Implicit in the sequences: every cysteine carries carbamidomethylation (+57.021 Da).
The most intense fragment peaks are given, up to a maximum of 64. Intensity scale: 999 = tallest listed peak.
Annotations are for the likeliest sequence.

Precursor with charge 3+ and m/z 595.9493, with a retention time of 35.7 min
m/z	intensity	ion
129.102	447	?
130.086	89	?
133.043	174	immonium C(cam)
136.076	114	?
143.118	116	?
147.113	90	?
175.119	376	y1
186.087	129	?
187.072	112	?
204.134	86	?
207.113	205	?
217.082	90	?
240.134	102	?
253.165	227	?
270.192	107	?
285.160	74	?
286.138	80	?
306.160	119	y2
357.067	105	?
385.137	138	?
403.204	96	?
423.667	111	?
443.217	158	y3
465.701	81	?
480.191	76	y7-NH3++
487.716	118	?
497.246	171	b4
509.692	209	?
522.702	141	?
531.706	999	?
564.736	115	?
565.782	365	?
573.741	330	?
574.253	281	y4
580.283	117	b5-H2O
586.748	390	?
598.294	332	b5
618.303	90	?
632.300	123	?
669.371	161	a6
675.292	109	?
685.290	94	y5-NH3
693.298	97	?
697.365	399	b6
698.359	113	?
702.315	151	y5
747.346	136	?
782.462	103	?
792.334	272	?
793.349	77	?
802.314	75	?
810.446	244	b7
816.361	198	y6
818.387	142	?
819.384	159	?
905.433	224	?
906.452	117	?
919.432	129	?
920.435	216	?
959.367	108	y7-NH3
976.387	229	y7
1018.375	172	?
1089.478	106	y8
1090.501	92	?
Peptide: QRPDTVLCNQMHMR [99%]
Mods: only the fixed ones
Formula: C71H120N26O22S3
Theoretical neutral mass: 1784.8233 Da
Precursor error: +1.6 ppm
Share of listed intensity explained: 31%
Bonds covered: 10 of 13
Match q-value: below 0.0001
Order not fixed by the main ion series: Q1-D4

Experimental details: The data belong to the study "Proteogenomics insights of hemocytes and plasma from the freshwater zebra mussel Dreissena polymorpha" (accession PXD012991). The sample is from Dreissena polymorpha. The enzyme used for digestion was trypsin. The experiment used Q Exactive as its mass spectrometer.